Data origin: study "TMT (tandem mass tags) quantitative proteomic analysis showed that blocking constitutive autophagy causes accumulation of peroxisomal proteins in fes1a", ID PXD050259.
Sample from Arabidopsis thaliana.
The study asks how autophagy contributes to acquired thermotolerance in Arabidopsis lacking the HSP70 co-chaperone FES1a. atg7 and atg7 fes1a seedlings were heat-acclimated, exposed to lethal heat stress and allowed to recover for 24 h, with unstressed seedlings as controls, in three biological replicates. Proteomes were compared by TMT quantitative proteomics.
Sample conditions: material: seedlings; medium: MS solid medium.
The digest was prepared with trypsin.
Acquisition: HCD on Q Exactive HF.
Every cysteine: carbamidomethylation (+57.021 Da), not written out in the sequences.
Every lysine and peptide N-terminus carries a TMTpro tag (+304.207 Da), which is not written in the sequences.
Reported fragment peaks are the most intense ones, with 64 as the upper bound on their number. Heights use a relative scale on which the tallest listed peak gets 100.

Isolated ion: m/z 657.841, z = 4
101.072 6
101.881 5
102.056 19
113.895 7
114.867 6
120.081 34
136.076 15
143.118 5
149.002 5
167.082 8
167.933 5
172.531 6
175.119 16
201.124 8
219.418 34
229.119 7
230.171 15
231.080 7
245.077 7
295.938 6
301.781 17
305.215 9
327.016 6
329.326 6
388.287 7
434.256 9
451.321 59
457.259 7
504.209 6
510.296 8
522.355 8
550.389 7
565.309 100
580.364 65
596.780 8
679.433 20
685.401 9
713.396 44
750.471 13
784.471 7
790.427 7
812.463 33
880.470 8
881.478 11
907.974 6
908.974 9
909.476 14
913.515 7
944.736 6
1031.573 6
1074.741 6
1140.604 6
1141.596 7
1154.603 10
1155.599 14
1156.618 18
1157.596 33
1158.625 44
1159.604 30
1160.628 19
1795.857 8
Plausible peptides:
#1 GFGFVTM(+15.99)SSVDEAETAVEK (90%)
Monoisotopic mass: 2627.3286 Da; Bonds covered: 7 of 18; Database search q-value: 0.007; Measured neutral mass: 2627.335 Da; Order not shown by the fragments: G1-F4, M7-T15
Marked peaks:
* 580.364 = y2
* 451.321 = y1
* 713.396 = b4
* 120.081 = imm F
* 812.463 = b5
* 679.433 = y3
* 102.056 = imm E
* 750.471 = y4
* 305.215 = cleaved tag
* 685.401 = a4
* 913.515 = b6
* 784.471 = a5